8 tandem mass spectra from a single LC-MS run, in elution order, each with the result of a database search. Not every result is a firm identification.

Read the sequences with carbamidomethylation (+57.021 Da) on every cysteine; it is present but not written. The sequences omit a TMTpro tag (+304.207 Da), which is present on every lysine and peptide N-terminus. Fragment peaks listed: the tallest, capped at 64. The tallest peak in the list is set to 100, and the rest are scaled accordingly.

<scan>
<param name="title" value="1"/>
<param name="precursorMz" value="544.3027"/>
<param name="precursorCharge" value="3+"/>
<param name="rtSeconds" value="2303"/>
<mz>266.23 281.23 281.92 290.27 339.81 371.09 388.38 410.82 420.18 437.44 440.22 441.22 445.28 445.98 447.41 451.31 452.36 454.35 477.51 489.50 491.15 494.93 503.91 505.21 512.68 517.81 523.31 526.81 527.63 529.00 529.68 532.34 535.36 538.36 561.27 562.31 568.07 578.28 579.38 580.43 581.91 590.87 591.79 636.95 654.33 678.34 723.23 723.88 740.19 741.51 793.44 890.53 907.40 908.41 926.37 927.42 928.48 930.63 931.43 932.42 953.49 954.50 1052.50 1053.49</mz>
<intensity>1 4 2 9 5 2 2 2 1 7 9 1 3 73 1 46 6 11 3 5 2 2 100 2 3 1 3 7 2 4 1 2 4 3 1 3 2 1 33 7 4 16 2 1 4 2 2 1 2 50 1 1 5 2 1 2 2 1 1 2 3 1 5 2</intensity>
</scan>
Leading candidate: GEYSPS[Formyl]VQK (prob. 90%)
Share of listed intensity explained: 56%
Cleavages seen: 5 of 8
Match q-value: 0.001
Neutral mass: 1629.886 Da
Order not fixed by the main ion series: G1-Y3, P5-S6
Labelled peaks:
* 290.27 = y2²⁺
* 339.81 = y3²⁺
* 410.82 = b5-H2O²⁺
* 445.98 = y5²⁺
* 451.31 = y1
* 452.36 = y1 M+1
* 489.50 = y6²⁺
* 526.81 = b7²⁺
* 579.38 = y2
* 580.43 = y2 M+1
* 581.91 = b8-H2O²⁺
* 590.87 = b8²⁺
* 654.33 = b3
* 741.51 = b4
* 953.49 = b6
* 954.50 = b6 M+1
* 1052.50 = b7
* 1053.49 = b7 M+1

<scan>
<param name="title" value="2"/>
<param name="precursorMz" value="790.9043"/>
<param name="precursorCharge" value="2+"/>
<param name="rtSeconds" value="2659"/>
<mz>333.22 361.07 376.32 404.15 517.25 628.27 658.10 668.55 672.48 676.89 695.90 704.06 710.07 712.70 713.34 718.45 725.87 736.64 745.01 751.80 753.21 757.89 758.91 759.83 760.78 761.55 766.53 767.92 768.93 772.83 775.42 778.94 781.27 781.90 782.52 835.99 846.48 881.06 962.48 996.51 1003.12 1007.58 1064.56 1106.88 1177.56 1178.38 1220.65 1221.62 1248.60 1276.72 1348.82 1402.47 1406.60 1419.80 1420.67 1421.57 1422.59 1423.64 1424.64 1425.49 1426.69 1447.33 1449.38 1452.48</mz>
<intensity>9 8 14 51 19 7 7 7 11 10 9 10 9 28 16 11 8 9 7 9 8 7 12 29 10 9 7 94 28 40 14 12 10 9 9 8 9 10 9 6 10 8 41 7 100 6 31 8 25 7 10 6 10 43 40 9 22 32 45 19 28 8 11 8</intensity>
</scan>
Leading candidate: VIGSGCNLDS[Formyl]AR (prob. 65%) or VIGS[Formyl]GCNLDSAR (prob. 20%)
Same sequence; the site is what is uncertain.
Neutral mass: 1579.794 Da
Labelled peaks (best match):
* 361.07 = y3
* 376.32 = a1
* 404.15 = b1
* 517.25 = b2
* 718.45 = b5
* 781.90 = p-H2O²⁺
* 1007.58 = y9
* 1064.56 = y10
* 1177.56 = y11
* 1178.38 = y11 M+1
* 1220.65 = b9
* 1221.62 = b9 M+1
* 1406.60 = b11

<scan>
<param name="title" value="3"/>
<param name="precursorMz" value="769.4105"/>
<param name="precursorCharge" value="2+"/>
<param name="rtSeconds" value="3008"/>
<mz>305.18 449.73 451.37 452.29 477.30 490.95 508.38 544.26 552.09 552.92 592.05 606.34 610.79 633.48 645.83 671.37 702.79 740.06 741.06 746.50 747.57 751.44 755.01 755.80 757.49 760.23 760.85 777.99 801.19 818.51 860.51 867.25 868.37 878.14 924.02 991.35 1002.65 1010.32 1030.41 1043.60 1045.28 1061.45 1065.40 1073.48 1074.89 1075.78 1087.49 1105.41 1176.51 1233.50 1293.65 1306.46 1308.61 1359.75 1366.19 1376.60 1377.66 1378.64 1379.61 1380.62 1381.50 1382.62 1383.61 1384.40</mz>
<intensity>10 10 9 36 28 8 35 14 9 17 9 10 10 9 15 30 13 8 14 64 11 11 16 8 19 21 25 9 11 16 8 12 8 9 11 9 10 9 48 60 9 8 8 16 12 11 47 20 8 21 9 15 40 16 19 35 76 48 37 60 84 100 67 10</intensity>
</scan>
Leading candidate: GDT[Formyl]NFYGK (prob. 90%)
Share of listed intensity explained: 16%
Cleavages seen: 7 of 7
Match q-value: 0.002
Neutral mass: 1536.806 Da
Order not fixed by the main ion series: none
Labelled peaks:
* 451.37 = y1
* 477.30 = b2
* 508.38 = y2
* 606.34 = b3
* 671.37 = y3
* 818.51 = y4
* 1030.41 = b6
* 1061.45 = y6
* 1087.49 = b7
* 1176.51 = y7

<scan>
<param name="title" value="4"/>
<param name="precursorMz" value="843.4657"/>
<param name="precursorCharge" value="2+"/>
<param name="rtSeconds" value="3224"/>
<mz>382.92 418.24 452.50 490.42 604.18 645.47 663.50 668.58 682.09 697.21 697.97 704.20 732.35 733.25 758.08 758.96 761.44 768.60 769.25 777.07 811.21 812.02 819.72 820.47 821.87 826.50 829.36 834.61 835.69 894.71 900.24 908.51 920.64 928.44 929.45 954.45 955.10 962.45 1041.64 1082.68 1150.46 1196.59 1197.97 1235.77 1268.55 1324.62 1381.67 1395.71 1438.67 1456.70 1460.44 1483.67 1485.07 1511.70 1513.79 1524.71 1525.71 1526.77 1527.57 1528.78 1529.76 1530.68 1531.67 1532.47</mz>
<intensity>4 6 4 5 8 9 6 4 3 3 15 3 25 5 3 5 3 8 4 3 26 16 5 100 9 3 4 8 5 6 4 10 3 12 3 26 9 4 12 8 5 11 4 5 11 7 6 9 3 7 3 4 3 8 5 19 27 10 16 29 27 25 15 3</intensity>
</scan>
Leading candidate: GQNQPVLNIT[Formyl]NR (prob. 85%)
Share of listed intensity explained: 33%
Cleavages seen: 9 of 11
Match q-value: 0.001
Neutral mass: 1684.917 Da
Order not fixed by the main ion series: N8-I9, T10-N11
Labelled peaks:
* 418.24 = y3
* 490.42 = b2
* 604.18 = b3
* 645.47 = y5
* 704.20 = a4
* 732.35 = b4
* 733.25 = b4 M+1
* 811.21 = b5-H2O
* 812.02 = b5-H2O M+1
* 829.36 = b5
* 834.61 = p-H2O²⁺
* 928.44 = b6
* 929.45 = b6 M+1
* 954.45 = y8
* 1041.64 = b7
* 1082.68 = y9
* 1196.59 = y10
* 1268.55 = b9
* 1324.62 = y11
* 1483.67 = a11
* 1511.70 = b11

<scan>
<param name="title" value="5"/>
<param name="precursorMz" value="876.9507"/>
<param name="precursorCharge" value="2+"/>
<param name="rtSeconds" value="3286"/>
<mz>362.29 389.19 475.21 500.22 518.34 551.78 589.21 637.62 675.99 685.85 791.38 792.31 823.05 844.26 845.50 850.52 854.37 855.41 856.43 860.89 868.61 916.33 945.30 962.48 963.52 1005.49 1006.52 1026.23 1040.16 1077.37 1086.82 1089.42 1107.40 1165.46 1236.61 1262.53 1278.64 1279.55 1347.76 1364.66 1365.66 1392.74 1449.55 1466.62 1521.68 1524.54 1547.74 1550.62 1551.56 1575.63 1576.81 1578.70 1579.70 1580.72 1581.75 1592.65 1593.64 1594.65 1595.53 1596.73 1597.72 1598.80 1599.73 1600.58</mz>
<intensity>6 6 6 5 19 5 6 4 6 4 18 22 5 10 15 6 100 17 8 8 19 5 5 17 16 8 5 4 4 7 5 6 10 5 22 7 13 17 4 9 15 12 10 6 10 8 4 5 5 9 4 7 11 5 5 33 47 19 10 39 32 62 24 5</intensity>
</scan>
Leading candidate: GLNSDS[Formyl]VTEETLR (prob. 35%)
Neutral mass: 1751.887 Da
Labelled peaks:
* 362.29 = b1
* 389.19 = y3
* 475.21 = b2
* 500.22 = y4-H2O
* 518.34 = y4
* 589.21 = b3
* 791.38 = b5
* 962.48 = y8
* 1005.49 = b7
* 1006.52 = b7 M+1
* 1077.37 = y9
* 1089.42 = b8-NH3
* 1278.64 = y11
* 1347.76 = b10-NH3
* 1364.66 = b10
* 1578.70 = b12

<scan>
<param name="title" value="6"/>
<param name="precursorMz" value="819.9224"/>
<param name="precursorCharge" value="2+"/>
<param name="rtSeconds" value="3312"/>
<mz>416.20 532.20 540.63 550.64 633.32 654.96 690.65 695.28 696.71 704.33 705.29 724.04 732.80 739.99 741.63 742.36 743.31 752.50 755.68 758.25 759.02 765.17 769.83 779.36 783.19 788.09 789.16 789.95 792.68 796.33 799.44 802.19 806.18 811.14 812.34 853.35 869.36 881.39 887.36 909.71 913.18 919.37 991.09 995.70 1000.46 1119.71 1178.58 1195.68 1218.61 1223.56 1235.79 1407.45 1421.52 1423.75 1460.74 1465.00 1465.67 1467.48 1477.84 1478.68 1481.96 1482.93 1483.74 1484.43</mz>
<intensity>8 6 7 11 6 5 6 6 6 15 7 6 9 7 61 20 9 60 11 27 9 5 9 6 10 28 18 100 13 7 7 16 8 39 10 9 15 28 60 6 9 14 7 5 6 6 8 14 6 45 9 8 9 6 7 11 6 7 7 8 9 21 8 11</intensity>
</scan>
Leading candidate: unassigned
Neutral mass: 1637.830 Da

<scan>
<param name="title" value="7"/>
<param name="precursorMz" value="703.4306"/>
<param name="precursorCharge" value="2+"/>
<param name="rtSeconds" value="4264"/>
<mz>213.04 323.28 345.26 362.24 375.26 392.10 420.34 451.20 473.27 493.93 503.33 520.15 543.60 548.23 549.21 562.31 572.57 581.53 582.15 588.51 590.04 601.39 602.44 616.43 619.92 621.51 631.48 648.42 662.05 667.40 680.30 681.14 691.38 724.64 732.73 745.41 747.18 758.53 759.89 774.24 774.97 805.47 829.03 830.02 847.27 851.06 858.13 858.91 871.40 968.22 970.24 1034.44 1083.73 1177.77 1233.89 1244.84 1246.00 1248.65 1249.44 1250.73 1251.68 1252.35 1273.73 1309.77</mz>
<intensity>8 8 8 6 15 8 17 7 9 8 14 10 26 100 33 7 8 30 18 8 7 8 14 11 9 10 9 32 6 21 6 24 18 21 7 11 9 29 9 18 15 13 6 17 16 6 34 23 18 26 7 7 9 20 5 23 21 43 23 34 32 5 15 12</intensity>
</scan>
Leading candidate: DT[Formyl]VPIPK (prob. 90%)
Share of listed intensity explained: 20%
Cleavages seen: 5 of 6
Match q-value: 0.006
Neutral mass: 1404.847 Da
Order not fixed by the main ion series: T2-V3
Labelled peaks:
* 392.10 = a1
* 420.34 = b1
* 451.20 = y1
* 493.93 = y6²⁺
* 548.23 = y2
* 648.42 = b3
* 745.41 = b4
* 758.53 = y4

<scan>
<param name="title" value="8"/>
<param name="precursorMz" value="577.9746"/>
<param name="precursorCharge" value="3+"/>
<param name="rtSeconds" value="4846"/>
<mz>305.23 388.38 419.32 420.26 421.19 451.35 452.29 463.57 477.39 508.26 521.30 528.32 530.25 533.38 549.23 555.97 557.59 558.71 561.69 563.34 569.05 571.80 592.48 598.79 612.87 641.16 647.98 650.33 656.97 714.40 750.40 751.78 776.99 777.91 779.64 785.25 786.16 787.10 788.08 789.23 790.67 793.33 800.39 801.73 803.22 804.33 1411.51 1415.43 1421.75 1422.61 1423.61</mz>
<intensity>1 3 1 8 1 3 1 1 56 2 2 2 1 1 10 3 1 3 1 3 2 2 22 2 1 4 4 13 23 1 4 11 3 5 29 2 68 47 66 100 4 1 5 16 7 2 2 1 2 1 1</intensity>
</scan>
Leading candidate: DETEFYLGK with a sodium ion in place of a proton (+21.982 Da); the site is not settled (prob. 30%)
Neutral mass: 1730.902 Da
Labelled peaks:
* 420.26 = b1
* 421.19 = b1 M+1
* 451.35 = y1
* 452.29 = y1 M+1
* 508.26 = y2
* 549.23 = b2
* 592.48 = y7²⁺
* 647.98 = y8-H2O²⁺
* 650.33 = b3
* 656.97 = y8²⁺

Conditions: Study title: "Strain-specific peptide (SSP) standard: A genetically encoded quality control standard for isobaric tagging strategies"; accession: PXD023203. In terms of species, the sample is from Mus musculus. Conditions of this sample: material: liver; mixed channels: liver from 8 mouse strains (129S1/SvImJ, A/J, C57BL/6J, CAST/EiJ, NOD/ShiLtJ, NZO/HlLtJ, PWK/PhJ, WSB/EiJ). Enzyme: trypsin. How were the spectra acquired? On Orbitrap Eclipse, using CID. Fragments were measured at unit resolution, so match them within 0.5 m/z.